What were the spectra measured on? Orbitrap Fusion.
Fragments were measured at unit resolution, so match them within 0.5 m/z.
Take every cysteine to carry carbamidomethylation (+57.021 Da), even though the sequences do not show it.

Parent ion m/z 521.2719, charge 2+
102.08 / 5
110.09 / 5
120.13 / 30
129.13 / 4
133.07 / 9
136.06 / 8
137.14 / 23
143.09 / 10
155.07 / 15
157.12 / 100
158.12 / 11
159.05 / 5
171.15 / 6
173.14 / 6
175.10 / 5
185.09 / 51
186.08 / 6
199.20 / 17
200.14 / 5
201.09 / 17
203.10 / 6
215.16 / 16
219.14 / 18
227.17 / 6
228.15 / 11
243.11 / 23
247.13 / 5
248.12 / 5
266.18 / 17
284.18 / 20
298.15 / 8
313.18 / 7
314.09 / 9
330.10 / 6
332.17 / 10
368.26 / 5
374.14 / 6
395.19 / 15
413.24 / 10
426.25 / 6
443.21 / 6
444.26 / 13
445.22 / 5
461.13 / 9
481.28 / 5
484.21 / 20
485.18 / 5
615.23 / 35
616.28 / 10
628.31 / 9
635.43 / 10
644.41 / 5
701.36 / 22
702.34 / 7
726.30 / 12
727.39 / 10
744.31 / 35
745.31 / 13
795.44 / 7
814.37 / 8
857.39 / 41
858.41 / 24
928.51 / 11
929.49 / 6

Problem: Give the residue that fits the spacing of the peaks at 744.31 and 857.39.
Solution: Observed difference: 113.08. Matching residue: leucine or isoleucine (L/I). Residue mass: 113.08.

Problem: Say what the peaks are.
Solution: 155.07 = y1; 284.18 = y2; 413.24 = y3; 484.21 = y4; 243.11 = y4²⁺; 615.23 = y5; 744.31 = y6; 857.39 = y7; 185.09 = b2; 298.15 = b3; 137.14 = y1-H2O; 266.18 = y2-H2O; 395.19 = y3-H2O; 726.30 = y6-H2O; 157.12 = a2; 485.18 = y4+i; 616.28 = y5+i; 745.31 = y6+i; 858.41 = y7+i

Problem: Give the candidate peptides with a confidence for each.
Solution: ALLEMAEEK(+8) 0.99

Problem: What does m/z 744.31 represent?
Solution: What appears at m/z 744.31 is y6, namely the last 6 residues (EMAEEK), charge 1+.

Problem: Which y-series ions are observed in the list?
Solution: y1, y2, y3, y4, y5, y6 and y7.

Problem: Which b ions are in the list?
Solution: b2 and b3.

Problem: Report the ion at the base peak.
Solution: m/z 157.12 corresponds to a2, i.e. the first 2 residues (AL), charge 1+, minus CO.